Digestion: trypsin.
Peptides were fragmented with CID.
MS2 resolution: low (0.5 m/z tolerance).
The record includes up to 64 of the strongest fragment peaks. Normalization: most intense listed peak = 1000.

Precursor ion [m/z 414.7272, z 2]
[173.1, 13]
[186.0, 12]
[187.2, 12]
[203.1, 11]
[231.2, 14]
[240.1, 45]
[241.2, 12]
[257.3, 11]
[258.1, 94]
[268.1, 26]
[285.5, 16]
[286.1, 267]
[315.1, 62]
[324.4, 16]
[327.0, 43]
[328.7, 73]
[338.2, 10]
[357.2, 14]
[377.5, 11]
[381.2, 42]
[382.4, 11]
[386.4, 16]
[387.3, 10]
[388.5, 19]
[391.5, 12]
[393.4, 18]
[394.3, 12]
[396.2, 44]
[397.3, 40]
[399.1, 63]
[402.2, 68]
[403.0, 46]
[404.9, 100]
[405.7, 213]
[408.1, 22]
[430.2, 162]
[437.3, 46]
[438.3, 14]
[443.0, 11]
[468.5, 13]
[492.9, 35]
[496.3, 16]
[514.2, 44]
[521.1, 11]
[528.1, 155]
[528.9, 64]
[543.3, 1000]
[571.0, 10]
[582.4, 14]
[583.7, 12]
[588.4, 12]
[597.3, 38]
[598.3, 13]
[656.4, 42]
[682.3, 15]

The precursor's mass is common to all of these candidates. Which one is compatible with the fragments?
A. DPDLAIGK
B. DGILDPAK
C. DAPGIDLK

B, DGILDPAK. Count of matched b and y ions: 3 for A, 11 for B and 3 for C.

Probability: 99%
Explained peaks: a3 at 258.1, b3-H2O at 268.1, b3 at 286.1, y3 at 315.1, y6++ at 328.7, b4-H2O at 381.2, b4 at 399.1, p-H2O++ at 405.7, y4 at 430.2, b5 at 514.2, y5 at 543.3, y6 at 656.4